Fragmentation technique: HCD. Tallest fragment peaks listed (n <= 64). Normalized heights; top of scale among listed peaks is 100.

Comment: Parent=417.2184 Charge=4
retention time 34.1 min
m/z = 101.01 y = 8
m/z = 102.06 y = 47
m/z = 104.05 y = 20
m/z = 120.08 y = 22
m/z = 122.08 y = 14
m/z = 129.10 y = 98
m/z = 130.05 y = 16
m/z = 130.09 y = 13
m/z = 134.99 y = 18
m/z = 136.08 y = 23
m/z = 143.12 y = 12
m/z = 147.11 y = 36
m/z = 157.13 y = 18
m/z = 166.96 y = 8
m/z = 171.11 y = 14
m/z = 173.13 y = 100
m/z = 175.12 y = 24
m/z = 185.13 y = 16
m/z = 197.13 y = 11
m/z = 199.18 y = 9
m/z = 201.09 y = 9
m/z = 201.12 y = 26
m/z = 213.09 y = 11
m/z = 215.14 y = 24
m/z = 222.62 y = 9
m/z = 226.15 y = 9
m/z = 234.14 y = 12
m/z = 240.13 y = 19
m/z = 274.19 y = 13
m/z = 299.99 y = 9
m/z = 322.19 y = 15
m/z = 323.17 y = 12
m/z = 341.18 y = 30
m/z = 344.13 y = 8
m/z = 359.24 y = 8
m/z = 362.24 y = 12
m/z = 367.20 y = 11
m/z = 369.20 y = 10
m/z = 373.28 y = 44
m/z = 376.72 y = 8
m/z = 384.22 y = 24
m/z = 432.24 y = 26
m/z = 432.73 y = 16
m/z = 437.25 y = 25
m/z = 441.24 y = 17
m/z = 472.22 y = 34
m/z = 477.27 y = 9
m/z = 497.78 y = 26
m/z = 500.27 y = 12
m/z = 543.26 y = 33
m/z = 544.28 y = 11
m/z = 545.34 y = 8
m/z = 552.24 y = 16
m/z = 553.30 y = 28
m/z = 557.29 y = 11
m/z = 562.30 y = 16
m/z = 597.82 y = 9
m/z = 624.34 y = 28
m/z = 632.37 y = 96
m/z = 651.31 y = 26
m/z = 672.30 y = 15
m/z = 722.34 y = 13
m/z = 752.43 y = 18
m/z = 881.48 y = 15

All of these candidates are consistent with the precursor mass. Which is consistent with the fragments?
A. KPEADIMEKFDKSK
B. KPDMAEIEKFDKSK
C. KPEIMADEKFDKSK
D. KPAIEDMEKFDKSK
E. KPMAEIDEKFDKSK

B - KPDMAEIEKFDKSK.

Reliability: near certain, 99%
Peak labels:
* 147.11 = y1
* 234.14 = y2
* 362.24 = y3
* 477.27 = y4
* 624.34 = y5
* 752.43 = y6
* 376.72 = y6(2+)
* 881.48 = y7
* 441.24 = y7(2+)
* 497.78 = y8(2+)
* 562.30 = y9(2+)
* 597.82 = y10(2+)
* 226.15 = b2
* 341.18 = b3
* 472.22 = b4
* 543.26 = b5
* 672.30 = b6
* 129.10 = y1-H2O
* 130.09 = y1-NH3
* 553.30 = y9-H2O(2+)
* 323.17 = b3-H2O
* 344.13 = internal PDM
* 102.06 = immonium E
* 104.05 = immonium M
* 120.08 = immonium F